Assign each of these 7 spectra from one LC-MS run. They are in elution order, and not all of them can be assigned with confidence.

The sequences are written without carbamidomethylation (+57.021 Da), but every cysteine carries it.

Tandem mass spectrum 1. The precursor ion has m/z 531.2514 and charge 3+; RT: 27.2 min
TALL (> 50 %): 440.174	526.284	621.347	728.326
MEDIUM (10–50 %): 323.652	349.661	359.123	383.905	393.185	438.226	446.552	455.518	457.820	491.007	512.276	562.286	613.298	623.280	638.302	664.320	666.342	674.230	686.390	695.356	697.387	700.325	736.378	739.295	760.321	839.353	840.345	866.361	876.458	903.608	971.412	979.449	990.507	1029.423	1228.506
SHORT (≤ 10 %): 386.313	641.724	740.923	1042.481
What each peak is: y5 at 613.298 | y6 at 728.326 | y8 at 971.412 | b6 at 621.347 | b9 at 979.449 | y7-NH3 at 839.353
Best candidate: LDAHLADQDYM(+15.99)VGK, uncertain, 60%

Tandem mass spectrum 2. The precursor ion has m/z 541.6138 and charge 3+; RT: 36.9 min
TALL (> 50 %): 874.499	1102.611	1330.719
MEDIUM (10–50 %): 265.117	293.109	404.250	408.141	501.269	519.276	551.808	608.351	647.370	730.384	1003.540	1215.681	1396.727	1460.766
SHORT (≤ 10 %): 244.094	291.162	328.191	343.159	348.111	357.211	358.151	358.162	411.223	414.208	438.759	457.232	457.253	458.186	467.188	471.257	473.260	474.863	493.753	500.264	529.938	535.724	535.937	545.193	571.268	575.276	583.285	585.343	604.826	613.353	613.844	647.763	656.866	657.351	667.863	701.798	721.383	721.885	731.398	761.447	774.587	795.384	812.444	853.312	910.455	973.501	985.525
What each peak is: y3 at 291.162 | y4 at 404.250 | y5 at 519.276 | y6 at 647.370 | y8 at 874.499 | y9 at 1003.540 | y10 at 1102.611 | y10(2+) at 551.808 | y11 at 1215.681 | y11(2+) at 608.351 | y12 at 1330.719 | y13(2+) at 730.384 | b2 at 293.109 | b3 at 408.141 | y5-H2O at 501.269 | y9-H2O at 985.525 | y9-NH3(2+) at 493.753 | y12-H2O(2+) at 656.866 | y12-NH3(2+) at 657.351 | y13-H2O(2+) at 721.383 | a2 at 265.117 | precursor-NH3(3+) at 535.937 | internal EN at 244.094 | internal VEN at 343.159 | internal LKD at 357.211 | internal EDI at 358.162 | internal EDIV at 457.232 | internal NLKD at 471.257 | y13-H2O(2+) iso1 at 721.885
Best candidate: YEDIVENLKDLGSK, secure, 99%

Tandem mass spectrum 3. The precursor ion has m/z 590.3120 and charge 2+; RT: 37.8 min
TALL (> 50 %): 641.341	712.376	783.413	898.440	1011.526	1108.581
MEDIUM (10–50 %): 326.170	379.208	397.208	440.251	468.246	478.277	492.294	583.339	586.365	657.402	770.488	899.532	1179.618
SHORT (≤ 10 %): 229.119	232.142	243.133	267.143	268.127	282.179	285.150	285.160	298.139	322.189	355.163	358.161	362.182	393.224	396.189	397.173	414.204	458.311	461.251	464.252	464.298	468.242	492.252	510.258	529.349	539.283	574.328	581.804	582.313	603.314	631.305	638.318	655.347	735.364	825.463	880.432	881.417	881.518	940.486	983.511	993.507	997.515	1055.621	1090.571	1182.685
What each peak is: y2 at 232.142 | y3 at 379.208 | y4 at 478.277 | y5 at 641.341 | y6 at 712.376 | y7 at 783.413 | y8 at 898.440 | y9 at 1011.526 | y10 at 1108.581 | b3 at 282.179 | b4 at 397.208 | b5 at 468.246 | b6 at 539.283 | y3-NH3 at 362.182 | y4-NH3 at 461.251 | y8-H2O at 880.432 | y8-NH3 at 881.417 | y9-H2O at 993.507 | y10-H2O at 1090.571 | a5 at 440.251 | precursor-NH3(2+) at 581.804 | precursor at 1179.618 | internal LD at 229.119 | internal PLD at 326.170 | internal PLDAAY at 631.305
Best candidate: APLDAAYVFGR, secure, 99%

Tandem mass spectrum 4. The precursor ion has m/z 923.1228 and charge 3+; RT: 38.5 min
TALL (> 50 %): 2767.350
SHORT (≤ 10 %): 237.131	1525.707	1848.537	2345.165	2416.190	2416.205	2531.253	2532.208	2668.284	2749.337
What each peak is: y21 at 2345.165 | y22 at 2416.205 | y23 at 2531.253 | y24 at 2668.284 | b2 at 237.131 | precursor at 2767.350
Best candidate: VHDATGVTTIFVTHDQEEALELADR, uncertain, 60%

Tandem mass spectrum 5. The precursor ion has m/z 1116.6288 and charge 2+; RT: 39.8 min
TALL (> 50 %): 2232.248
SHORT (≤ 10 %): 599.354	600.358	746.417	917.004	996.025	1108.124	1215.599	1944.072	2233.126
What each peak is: b6 at 599.354 | b7 at 746.417 | b19 at 1944.072 | precursor-NH3(2+) at 1108.124 | precursor at 2232.248
Best candidate: KVNSAVFPGLQGGPLEHVIAAK, uncertain, 60%

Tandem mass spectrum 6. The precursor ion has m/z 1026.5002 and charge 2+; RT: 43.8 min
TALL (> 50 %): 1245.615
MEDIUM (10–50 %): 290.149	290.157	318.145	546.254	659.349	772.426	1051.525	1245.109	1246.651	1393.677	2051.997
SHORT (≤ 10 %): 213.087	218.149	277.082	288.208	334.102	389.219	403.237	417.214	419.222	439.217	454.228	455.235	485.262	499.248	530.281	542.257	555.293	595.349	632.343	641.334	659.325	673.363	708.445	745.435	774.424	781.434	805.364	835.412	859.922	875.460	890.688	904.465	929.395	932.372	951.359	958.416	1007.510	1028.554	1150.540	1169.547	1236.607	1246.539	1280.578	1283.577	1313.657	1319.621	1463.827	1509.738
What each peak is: y2 at 218.149 | y12 at 1280.578 | y13 at 1393.677 | b3 at 318.145 | b4 at 417.214 | b5 at 546.254 | b6 at 659.349 | b7 at 772.426 | b12 at 1319.621 | b6-CH4SO at 595.349 | b6-H2O at 641.334 | a3 at 290.157 | a4 at 389.219 | precursor at 2051.997
Best candidate: M(+15.99)GLVEIIMGEETSDEALAK, probable, 90%

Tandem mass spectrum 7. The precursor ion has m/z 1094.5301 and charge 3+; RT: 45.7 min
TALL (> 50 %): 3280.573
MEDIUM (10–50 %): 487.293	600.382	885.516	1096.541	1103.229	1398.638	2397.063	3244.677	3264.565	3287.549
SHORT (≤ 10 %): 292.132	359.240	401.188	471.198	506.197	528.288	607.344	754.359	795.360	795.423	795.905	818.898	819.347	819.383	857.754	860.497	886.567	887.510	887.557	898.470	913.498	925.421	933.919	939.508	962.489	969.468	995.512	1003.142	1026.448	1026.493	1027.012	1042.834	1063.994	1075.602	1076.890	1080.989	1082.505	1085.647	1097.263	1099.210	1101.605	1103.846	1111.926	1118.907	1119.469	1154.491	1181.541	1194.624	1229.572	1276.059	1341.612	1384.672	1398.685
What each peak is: y3 at 359.240 | y5 at 487.293 | y6 at 600.382 | y9 at 885.516 | y11 at 1085.647 | y13(2+) at 607.344 | y17(2+) at 795.423 | b17(2+) at 933.919 | b23 at 2397.063 | b26(2+) at 1341.612 | b17-NH3(2+) at 925.421 | b19-NH3(2+) at 1026.448 | b25-H2O(2+) at 1276.059
Best candidate: SLEMAEEKEAIEQFGSSDSGASLGDILGAALR, probable, 90%

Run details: Sample: Caulobacter vibrioides NA1000. Conditions of this sample: strain: NA1000; material: whole cells. Digestion enzyme: trypsin. Data acquired on timsTOF Pro.